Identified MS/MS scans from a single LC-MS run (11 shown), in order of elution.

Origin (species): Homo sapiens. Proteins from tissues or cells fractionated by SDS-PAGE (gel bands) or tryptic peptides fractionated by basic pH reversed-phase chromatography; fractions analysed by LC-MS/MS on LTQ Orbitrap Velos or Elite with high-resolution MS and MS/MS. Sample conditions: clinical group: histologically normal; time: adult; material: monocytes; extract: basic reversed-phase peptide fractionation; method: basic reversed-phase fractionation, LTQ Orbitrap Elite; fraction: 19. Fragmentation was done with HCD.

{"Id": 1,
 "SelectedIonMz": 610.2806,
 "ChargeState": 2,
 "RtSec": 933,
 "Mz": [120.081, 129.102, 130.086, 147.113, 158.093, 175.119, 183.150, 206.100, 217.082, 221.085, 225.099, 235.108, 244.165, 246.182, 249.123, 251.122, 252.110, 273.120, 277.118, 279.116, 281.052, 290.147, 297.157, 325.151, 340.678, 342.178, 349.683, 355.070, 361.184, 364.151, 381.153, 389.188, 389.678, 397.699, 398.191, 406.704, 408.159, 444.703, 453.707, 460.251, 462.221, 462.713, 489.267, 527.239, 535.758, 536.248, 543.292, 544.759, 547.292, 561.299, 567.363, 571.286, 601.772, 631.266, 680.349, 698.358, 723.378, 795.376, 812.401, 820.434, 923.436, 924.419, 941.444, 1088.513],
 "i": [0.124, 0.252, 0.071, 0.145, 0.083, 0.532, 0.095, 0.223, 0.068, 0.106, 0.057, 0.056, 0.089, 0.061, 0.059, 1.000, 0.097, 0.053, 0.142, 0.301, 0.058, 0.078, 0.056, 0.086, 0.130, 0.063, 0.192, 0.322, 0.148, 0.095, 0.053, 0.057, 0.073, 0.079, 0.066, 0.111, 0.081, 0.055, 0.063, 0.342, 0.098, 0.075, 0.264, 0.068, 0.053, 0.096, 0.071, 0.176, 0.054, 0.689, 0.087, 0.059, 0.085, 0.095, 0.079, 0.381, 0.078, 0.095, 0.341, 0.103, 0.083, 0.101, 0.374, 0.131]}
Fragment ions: y1+ +R = 175.119, y2+ +D = 290.147, y3+ +A = 361.184, y4+ +V = 460.251, y5+ +T = 561.299, y6+ +H = 698.358, y6++ = 349.683, y7+ +N = 812.401, y7++ = 406.704, y8+ +E = 941.444, y9+ +F = 1088.513, y9++ = 544.759, b2+ +MF = 279.116, b3+ +E = 408.159, y1-NH3+ = 158.093, y2-NH3+ = 273.120, y5-H2O+ = 543.292, y6-H2O+ = 680.349, y6-H2O++ = 340.678, y7-NH3+ = 795.376, y7-H2O++ = 397.699, y7-NH3++ = 398.191, y8-H2O+ = 923.436, y8-NH3+ = 924.419, y8-H2O++ = 462.221, y8-NH3++ = 462.713, y9-H2O++ = 535.758, y9-NH3++ = 536.248, a2+ = 251.122, precursor-NH3++ = 601.772, FE-CO internal = 249.123, NH internal = 252.110, FE internal = 277.118, ENH internal = 381.153, Imm-F = 120.081
Assignment: MFENHTVADR - almost certain, 99%
Mass error: +1.2 ppm; Share of listed intensity explained: 69%; Backbone bonds with an ion: 9 of 9

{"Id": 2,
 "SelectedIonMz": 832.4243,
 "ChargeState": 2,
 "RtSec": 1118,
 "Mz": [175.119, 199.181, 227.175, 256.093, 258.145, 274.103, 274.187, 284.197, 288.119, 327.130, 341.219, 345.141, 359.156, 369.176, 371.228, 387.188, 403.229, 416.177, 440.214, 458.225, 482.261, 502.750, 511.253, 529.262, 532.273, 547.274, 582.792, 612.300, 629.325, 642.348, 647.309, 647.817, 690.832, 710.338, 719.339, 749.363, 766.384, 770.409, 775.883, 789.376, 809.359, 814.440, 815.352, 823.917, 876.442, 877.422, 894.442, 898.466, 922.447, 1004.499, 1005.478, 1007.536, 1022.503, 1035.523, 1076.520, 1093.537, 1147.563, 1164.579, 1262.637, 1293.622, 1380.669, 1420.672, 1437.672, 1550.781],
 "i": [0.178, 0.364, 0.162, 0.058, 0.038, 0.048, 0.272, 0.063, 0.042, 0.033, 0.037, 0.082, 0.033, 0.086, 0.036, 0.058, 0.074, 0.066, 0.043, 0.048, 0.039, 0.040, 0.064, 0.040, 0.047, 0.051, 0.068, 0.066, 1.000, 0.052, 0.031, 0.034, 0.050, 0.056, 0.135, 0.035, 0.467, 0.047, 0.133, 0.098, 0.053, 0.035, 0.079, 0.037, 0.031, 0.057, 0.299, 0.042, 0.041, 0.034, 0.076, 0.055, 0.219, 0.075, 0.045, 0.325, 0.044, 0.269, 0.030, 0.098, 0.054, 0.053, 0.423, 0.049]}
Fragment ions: y1+ +R = 175.119, y2+ +V = 274.187, y3+ +E = 403.229, y4+ +E = 532.273, y5+ +P = 629.325, y6+ +H = 766.384, y7+ +Q = 894.442, y8+ +Q = 1022.503, y9+ +A = 1093.537, y9++ = 547.274, y10+ +A = 1164.579, y10++ = 582.792, y11+ +E = 1293.622, y11++ = 647.309, y12++ +S = 690.832, y13+ +G = 1437.672, y13++ = 719.339, y14++ +L = 775.883, b2+ +IL = 227.175, b3+ +G = 284.197, b4+ +S = 371.228, b7+ +EAA = 642.348, b8+ +Q = 770.409, b9+ +Q = 898.466, b10+ +H = 1035.523, y5-NH3+ = 612.300, y6-NH3+ = 749.363, y7-H2O+ = 876.442, y7-NH3+ = 877.422, y8-H2O+ = 1004.499, y8-NH3+ = 1005.478, y8-H2O++ = 502.750, y9-NH3+ = 1076.520, y13-H2O++ = 710.338, b5-H2O+ = 482.261, a2+ = 199.181, precursor-NH3++ = 823.917, GSE-H2O internal = 256.093, LGS internal = 258.145, GSE internal = 274.103, SEA internal = 288.119, GSEA internal = 345.141, SEAA internal = 359.156, LGSE internal = 387.188, y11++ M+1 = 647.817
Assignment: ILGSEAAQQHPEEVR - almost certain, 99%
Mass error: +0.9 ppm; Share of listed intensity explained: 85%; Backbone bonds with an ion: 14 of 14

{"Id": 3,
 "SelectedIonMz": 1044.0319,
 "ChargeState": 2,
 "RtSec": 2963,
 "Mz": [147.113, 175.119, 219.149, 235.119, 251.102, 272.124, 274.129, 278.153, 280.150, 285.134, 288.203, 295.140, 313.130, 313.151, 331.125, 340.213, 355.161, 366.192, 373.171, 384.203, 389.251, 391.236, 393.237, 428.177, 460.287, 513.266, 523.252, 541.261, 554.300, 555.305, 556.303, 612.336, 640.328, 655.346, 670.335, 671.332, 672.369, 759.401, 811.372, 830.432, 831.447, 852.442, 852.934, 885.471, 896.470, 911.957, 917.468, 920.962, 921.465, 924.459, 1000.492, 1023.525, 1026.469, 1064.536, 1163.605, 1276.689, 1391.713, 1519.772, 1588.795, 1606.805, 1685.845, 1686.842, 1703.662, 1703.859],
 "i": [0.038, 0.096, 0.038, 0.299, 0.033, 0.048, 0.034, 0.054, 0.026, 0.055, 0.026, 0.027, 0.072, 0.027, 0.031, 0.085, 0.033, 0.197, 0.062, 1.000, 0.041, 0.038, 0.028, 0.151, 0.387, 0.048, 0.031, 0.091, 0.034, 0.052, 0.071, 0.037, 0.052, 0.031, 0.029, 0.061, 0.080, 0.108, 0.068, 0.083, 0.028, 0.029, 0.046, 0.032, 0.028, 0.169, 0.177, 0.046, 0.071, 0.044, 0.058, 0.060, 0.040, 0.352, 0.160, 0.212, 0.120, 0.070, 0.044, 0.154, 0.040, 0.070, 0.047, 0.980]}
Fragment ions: y1+ +R = 175.119, y2+ +I = 288.203, y3+ +T = 389.251, y4+ +A = 460.287, y6+ +PD = 672.369, y7+ +S = 759.401, y8+ +A = 830.432, y9+ +S = 917.468, y10+ +F = 1064.536, y11+ +V = 1163.605, y12+ +L = 1276.689, y13+ +D = 1391.713, y14+ +Q = 1519.772, y15+ +S = 1606.805, y16+ +P = 1703.859, y17++ +H = 920.962, b3+ +VFH = 384.203, b7+ = 811.372, b8+ +L = 924.459, b9+ +V = 1023.525, y6-NH3+ = 655.346, y15-H2O+ = 1588.795, y16-H2O+ = 1685.845, y16-NH3+ = 1686.842, y17-H2O++ = 911.957, b3-H2O+ = 366.192, a2+ = 219.149, HP internal = 235.119, FH internal = 285.134, PSQ-H2O internal = 295.140, PSQ internal = 313.151, SQD internal = 331.125, PSQD internal = 428.177, PSQDL internal = 541.261, PSQDLV internal = 640.328, y17++ M+1 = 921.465
Assignment: VFHPSQDLVFSASPDATIR - almost certain, 99%
Mass error: +0.4 ppm; Share of listed intensity explained: 82%; Backbone bonds with an ion: 16 of 18

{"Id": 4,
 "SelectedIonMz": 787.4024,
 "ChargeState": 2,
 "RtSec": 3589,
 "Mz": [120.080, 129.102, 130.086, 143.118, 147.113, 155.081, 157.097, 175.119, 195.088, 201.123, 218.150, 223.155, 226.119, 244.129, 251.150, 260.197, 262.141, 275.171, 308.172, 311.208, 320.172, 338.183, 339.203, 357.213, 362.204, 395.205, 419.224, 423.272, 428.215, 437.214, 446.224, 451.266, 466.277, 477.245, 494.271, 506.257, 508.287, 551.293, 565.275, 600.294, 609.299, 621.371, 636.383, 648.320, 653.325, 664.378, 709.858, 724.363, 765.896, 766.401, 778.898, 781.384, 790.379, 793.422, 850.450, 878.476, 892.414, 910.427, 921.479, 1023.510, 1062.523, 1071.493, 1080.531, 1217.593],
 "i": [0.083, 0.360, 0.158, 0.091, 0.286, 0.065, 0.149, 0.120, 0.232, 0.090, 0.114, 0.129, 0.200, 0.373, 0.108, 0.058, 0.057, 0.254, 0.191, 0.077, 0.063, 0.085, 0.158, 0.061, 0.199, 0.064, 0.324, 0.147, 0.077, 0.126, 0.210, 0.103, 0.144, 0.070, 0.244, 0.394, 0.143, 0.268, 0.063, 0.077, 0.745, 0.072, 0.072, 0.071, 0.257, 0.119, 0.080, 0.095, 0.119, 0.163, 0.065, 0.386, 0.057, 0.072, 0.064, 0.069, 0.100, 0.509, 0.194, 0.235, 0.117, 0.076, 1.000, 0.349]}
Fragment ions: y1+ +K = 147.113, y2+ +A = 218.150, y3+ +G = 275.171, y4+ +S = 362.204, y5+ +G = 419.224, y6+ +S = 506.257, y7+ +F = 653.325, y8+ +A = 724.363, y9+ +G = 781.384, y10+ +E = 910.427, y11+ +I = 1023.510, y12+ +G = 1080.531, y13+ +H = 1217.593, y13++ = 609.299, b1+ +[Carbamyl]-L = 157.097, b2+ +S = 244.129, b3+ +L = 357.213, b4+ +H = 494.271, b5+ +G = 551.293, b6+ +I = 664.378, b7+ +E = 793.422, b8+ +G = 850.450, b9+ +A = 921.479, y1-NH3+ = 130.086, y2-NH3+ = 201.123, y10-H2O+ = 892.414, y12-H2O+ = 1062.523, y13-H2O++ = 600.294, b2-H2O+ = 226.119, b3-H2O+ = 339.203, a1+ = 129.102, a4+ = 466.277, a6+ = 636.383, HG internal = 195.088, LH-CO internal = 223.155, LH internal = 251.150, LHG internal = 308.172, SLH-H2O internal = 320.172, SLH internal = 338.183, SLHG internal = 395.205, HGIE internal = 437.214, Imm-F = 120.080
Assignment: [Carbamyl]-LSLHGIEGAFSGSGAK - almost certain, 99%
Mass error: +0.4 ppm; Share of listed intensity explained: 82%; Backbone bonds with an ion: 15 of 15

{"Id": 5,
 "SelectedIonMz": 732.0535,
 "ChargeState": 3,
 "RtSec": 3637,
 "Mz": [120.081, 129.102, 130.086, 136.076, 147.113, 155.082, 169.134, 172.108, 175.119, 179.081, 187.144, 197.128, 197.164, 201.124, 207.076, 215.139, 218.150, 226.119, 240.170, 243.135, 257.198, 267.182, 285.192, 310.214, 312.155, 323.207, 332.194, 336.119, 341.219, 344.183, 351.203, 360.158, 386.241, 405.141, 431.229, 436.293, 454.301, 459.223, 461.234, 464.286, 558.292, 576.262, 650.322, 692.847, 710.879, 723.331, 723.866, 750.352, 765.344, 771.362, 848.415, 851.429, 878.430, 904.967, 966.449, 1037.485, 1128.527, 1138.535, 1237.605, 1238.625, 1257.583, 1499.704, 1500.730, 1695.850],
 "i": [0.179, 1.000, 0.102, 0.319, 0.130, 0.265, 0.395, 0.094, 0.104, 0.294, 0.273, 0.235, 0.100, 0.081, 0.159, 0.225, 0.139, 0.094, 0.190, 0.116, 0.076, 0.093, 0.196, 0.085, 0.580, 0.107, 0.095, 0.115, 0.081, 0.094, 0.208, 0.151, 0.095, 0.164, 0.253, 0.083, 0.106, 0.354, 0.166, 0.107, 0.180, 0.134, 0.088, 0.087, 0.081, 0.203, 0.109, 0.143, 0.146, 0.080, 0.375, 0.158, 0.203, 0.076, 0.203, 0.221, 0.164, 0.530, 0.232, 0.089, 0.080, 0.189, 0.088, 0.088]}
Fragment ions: y1+ +K = 147.113, y2+ +A = 218.150, y3+ +N = 332.194, y4+ +E = 461.234, y5+ +D = 576.262, y6+ +F = 723.331, y7+ +K = 851.429, y8+ +D = 966.449, y9+ +A = 1037.485, y10+ +T = 1138.535, y11+ +V = 1237.605, y12++ +F = 692.847, y13+ +D = 1499.704, y13++ = 750.352, y15++ +PV = 848.415, y16++ +L = 904.967, b1+ +[Carbamyl]-K = 172.108, b2+ +I = 285.192, b3+ +T = 386.241, y1-H2O+ = 129.102, y1-NH3+ = 130.086, y2-NH3+ = 201.124, b2-H2O+ = 267.182, a2+ = 257.198, LPV internal = 310.214, PVD internal = 312.155, PVDF internal = 459.223, PVDFV internal = 558.292, Imm-F = 120.081
Assignment: [Carbamyl]-KITLPVDFVTADKFDENAK - almost certain, 99%
Mass error: +3.2 ppm; Share of listed intensity explained: 53%; Backbone bonds with an ion: 17 of 18

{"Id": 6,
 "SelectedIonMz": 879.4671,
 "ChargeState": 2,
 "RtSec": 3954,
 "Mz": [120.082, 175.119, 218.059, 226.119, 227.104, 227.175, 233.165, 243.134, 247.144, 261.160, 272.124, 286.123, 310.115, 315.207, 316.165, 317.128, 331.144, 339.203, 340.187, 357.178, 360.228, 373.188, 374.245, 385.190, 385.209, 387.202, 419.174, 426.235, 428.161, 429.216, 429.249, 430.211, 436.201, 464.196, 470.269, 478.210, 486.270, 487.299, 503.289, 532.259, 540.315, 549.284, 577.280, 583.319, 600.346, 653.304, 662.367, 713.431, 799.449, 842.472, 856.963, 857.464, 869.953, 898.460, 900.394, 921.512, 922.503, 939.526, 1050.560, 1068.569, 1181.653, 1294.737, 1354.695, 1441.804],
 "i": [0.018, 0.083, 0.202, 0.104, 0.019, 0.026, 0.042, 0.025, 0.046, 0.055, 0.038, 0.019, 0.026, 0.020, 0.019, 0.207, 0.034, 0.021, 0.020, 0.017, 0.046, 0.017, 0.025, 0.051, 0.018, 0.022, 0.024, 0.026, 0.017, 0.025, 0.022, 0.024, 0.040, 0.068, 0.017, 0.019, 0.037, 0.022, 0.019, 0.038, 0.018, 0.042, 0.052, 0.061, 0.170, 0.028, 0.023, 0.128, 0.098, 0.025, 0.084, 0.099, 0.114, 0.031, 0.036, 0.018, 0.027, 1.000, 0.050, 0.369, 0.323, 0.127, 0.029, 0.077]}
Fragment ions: y1+ +R = 175.119, y5+ = 503.289, y6+ +P = 600.346, y7+ +L = 713.431, y8+ +E = 842.472, y9+ +P = 939.526, y9++ = 470.269, y10+ +E = 1068.569, y11+ +L = 1181.653, y12+ +L = 1294.737, y13+ +F = 1441.804, b2+ +GC[Carbamidomethyl] = 218.059, b3+ +V = 317.128, b4+ +F = 464.196, b5+ +L = 577.280, y4-NH3+ = 429.249, y5-NH3+ = 486.270, y6-NH3+ = 583.319, y9-H2O+ = 921.512, y9-NH3+ = 922.503, y10-H2O+ = 1050.560, a4+ = 436.201, a5+ = 549.284, EP internal = 227.104, LL internal = 227.175, FL-CO internal = 233.165, LE internal = 243.134, VF internal = 247.144, FL internal = 261.160, LEP internal = 340.187, VFL internal = 360.228, FLL internal = 374.245, PGSAL internal = 426.235, Imm-F = 120.082
Assignment: GC[Carbamidomethyl]VFLLEPELPGSALR - almost certain, 99%
Mass error: +0.8 ppm; Share of listed intensity explained: 76%; Backbone bonds with an ion: 11 of 15

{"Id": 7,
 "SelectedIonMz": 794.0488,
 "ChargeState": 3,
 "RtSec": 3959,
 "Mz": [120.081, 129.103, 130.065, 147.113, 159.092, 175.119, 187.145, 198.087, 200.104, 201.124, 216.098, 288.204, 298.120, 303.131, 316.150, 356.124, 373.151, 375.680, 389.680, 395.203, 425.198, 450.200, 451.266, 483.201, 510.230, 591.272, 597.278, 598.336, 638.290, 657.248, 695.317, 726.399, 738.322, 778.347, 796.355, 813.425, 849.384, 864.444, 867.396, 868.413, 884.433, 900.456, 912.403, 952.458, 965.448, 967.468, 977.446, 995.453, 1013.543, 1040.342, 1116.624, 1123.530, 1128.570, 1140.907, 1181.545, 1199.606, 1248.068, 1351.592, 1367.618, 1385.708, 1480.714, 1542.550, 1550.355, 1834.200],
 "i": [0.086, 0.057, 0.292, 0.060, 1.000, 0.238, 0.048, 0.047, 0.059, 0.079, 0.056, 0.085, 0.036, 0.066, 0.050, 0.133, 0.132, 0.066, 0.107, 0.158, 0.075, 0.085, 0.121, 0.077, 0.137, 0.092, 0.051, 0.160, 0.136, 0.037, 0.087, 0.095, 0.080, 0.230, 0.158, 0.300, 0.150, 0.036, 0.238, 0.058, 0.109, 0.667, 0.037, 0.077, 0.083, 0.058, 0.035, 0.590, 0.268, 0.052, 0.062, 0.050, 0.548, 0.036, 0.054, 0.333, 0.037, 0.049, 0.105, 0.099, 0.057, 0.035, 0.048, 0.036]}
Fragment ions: y1+ +R = 175.119, y2+ +L = 288.204, y3+ +Y = 451.266, y4+ +F = 598.336, y5+ +Q = 726.399, y6+ +S = 813.425, y7+ +S = 900.456, y8+ +L = 1013.543, y9+ +D = 1128.570, y10+ +A = 1199.606, b3+ +[Carbamyl]-TLH = 395.203, b4+ +D = 510.230, b5+ +Q = 638.290, b6+ +G = 695.317, b7+ +T = 796.355, b8+ +A = 867.396, b9+ +Q = 995.453, b10+ +W = 1181.545, b10++ = 591.272, b12+ +AD = 1367.618, b17++ = 965.448, b7-H2O+ = 778.347, b7-H2O++ = 389.680, b8-H2O+ = 849.384, b8-H2O++ = 425.198, b9-H2O+ = 977.446, SQ-H2O internal = 198.087, AQ internal = 200.104, LS internal = 201.124, SQ internal = 216.098, SSQ internal = 303.131, DLS internal = 316.150, WAD internal = 373.151, SSQF internal = 450.200, Imm-F = 120.081, Imm-W = 159.092
Assignment: [Carbamyl]-TLHDQGTAQWADLSSQFYLR - almost certain, 99%
Mass error: +0.1 ppm; Share of listed intensity explained: 79%; Backbone bonds with an ion: 17 of 19

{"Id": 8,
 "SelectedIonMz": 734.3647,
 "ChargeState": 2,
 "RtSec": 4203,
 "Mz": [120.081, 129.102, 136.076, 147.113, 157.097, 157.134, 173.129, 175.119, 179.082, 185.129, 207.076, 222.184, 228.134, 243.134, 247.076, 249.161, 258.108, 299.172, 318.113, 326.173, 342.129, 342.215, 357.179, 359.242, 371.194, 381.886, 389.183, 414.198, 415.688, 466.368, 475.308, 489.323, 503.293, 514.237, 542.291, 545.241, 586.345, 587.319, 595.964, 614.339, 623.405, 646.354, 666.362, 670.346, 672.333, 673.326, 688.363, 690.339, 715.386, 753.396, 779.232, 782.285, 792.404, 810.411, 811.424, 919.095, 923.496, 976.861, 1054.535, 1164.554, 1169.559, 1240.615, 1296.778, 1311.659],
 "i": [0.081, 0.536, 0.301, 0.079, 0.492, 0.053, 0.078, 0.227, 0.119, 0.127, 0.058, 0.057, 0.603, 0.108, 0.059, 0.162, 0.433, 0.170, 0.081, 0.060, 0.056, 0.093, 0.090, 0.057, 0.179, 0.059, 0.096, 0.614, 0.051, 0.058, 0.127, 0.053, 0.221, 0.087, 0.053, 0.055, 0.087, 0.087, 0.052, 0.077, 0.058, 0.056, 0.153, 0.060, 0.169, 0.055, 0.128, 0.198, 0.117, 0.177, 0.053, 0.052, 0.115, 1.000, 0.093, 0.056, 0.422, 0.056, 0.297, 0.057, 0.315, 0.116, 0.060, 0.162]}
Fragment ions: y1+ +R = 175.119, y3+ +LA = 359.242, y5+ +GS = 503.293, y6+ +Y = 666.362, y7+ +S = 753.396, y8+ +G = 810.411, y9+ +L = 923.496, y10+ +M = 1054.535, y11+ +D = 1169.559, y12+ +A = 1240.615, b1+ +[Carbamyl]-I = 157.097, b2+ +A = 228.134, b3+ +A = 299.172, b4+ +D = 414.198, b5+ +M = 545.241, y3-NH3+ = 342.215, y8-H2O+ = 792.404, a1+ = 129.102, LA-CO internal = 157.134, LA internal = 185.129, DM internal = 247.076, AAD internal = 258.108, ADM internal = 318.113, MLGS internal = 389.183, Imm-Y = 136.076
Assignment: [Carbamyl]-IAADMLGSYGSLAR - almost certain, 99%
Mass error: -2.7 ppm; Share of listed intensity explained: 67%; Backbone bonds with an ion: 11 of 13

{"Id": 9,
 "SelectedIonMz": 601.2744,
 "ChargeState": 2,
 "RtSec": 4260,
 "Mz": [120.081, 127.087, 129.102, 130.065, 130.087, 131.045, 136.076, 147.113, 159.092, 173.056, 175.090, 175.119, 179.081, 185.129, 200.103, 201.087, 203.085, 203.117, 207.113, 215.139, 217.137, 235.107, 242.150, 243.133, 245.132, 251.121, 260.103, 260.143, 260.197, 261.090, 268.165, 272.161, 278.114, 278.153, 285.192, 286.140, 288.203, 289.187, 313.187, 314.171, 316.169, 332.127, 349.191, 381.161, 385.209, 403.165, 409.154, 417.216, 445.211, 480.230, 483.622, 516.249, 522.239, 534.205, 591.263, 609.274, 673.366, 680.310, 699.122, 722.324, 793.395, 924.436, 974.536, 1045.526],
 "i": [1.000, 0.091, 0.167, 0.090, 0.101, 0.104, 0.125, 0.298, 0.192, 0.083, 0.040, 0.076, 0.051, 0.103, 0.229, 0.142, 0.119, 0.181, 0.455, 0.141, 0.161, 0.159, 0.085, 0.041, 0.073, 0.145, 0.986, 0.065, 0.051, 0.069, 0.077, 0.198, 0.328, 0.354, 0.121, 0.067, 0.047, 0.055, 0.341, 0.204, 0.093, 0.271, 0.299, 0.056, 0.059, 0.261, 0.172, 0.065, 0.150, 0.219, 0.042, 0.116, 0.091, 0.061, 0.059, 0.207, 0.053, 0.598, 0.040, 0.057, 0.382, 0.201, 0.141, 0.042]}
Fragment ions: y1+ +K = 147.113, y2+ +M = 278.153, y3+ +A = 349.191, y4+ +M = 480.230, y5+ +E = 609.274, y6+ +A = 680.310, y7+ +L = 793.395, y8+ +M = 924.436, b1+ +[Carbamyl]-S = 131.045, b2+ +F = 278.114, b3+ +M = 409.154, b4+ +L = 522.239, b6+ +AE = 722.324, y1-H2O+ = 129.102, y1-NH3+ = 130.087, y2-H2O+ = 260.143, y5-H2O+ = 591.263, b2-H2O+ = 260.103, a3+ = 381.161, MA-CO internal = 175.090, LA internal = 185.129, AE internal = 201.087, MA internal = 203.085, ML-CO internal = 217.137, ML internal = 245.132, EM internal = 261.090, LAE internal = 314.171, MLA internal = 316.169, AEM internal = 332.127, AEMA internal = 403.165, MLAE internal = 445.211, Imm-F = 120.081
Assignment: [Carbamyl]-SFMLAEMAMK - almost certain, 99%
Mass error: +0.1 ppm; Share of listed intensity explained: 67%; Backbone bonds with an ion: 9 of 9

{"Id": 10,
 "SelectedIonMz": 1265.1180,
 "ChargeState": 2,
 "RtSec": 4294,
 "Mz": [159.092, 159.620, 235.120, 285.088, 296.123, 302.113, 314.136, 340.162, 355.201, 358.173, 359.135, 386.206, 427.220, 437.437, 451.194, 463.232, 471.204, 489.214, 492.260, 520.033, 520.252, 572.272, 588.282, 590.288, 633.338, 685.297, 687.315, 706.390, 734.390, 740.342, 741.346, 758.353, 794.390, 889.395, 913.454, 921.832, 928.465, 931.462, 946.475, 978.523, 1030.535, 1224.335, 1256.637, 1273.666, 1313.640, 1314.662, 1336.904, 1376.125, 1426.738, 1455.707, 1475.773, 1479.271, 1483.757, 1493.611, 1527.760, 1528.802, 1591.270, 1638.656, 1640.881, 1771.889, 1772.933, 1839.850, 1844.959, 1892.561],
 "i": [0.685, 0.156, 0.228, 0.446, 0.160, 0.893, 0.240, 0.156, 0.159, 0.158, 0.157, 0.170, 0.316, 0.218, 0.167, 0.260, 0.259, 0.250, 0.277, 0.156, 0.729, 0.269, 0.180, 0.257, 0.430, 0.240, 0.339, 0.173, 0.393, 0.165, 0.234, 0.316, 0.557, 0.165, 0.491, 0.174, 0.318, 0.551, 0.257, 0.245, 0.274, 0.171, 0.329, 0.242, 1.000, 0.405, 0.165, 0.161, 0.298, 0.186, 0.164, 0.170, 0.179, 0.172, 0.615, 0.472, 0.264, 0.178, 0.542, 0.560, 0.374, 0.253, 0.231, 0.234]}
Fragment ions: y7+ = 794.390, y8+ +H = 931.462, y9+ +V = 1030.535, y11+ +PE = 1256.637, y12+ +G = 1313.640, y13+ +L = 1426.738, y14+ +T = 1527.760, y15+ +L = 1640.881, y16+ +M = 1771.889, b2+ +WD = 302.113, b7+ = 687.315, b8+ +A = 758.353, b9+ +M = 889.395, y8-H2O+ = 913.454, b8-H2O+ = 740.342, PDT internal = 314.136, PDTI internal = 427.220, HPDT internal = 451.194, PEVH internal = 463.232, PDTIY internal = 590.288, Imm-W = 159.092
Assignment: WDVGTGAAMLTLGPEVHPDTIYSV - highly likely, 90%
Mass error: -1.7 ppm; Share of listed intensity explained: 46%; Backbone bonds with an ion: 11 of 23

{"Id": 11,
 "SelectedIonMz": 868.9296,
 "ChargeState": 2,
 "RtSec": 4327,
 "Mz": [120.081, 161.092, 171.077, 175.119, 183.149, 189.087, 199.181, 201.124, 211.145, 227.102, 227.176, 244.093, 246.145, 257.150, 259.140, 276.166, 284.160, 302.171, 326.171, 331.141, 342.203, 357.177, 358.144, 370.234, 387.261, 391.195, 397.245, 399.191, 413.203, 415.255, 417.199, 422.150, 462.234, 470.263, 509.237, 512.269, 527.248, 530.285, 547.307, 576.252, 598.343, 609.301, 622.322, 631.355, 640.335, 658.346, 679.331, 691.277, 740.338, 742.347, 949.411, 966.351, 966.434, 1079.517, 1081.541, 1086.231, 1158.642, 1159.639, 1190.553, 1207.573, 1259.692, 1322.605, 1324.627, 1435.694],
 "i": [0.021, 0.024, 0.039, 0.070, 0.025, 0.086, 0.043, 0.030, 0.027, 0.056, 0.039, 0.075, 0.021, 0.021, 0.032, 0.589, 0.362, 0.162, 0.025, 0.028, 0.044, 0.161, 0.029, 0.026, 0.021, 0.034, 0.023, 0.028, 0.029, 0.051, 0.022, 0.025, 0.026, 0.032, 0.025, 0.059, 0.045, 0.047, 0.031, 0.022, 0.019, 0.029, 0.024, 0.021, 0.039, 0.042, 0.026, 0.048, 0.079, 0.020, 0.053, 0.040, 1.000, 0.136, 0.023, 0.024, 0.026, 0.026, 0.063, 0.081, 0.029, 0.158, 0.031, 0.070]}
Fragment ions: y1+ +R = 175.119, y2+ +T = 276.166, y3+ +D = 391.195, y4+ +A = 462.234, y5+ +F = 609.301, y6+ +M = 740.338, y8+ +PE = 966.434, y9+ +I = 1079.517, y10+ +Q = 1207.573, y11+ +D = 1322.605, y12+ +L = 1435.694, b2+ +TS = 189.087, b3+ +L = 302.171, b4+ +L = 415.255, b5+ +D = 530.285, b6+ +Q = 658.346, y2-NH3+ = 259.140, y8-NH3+ = 949.411, y10-NH3+ = 1190.553, b2-H2O+ = 171.077, b3-H2O+ = 284.160, b4-H2O+ = 397.245, b5-H2O+ = 512.269, b6-H2O+ = 640.335, a2+ = 161.092, a4+ = 387.261, IP-CO internal = 183.149, LL-CO internal = 199.181, SL internal = 201.124, IP internal = 211.145, PE internal = 227.102, LL internal = 227.176, DQ internal = 244.093, LLD internal = 342.203, LDQ internal = 357.177, PEM internal = 358.144, LLDQ internal = 470.263, PEMFA internal = 576.252, PEMFAD internal = 691.277, Imm-F = 120.081
Assignment: TSLLDQIPEMFADTR - almost certain, 99%
Mass error: -0.3 ppm; Share of listed intensity explained: 86%; Backbone bonds with an ion: 12 of 14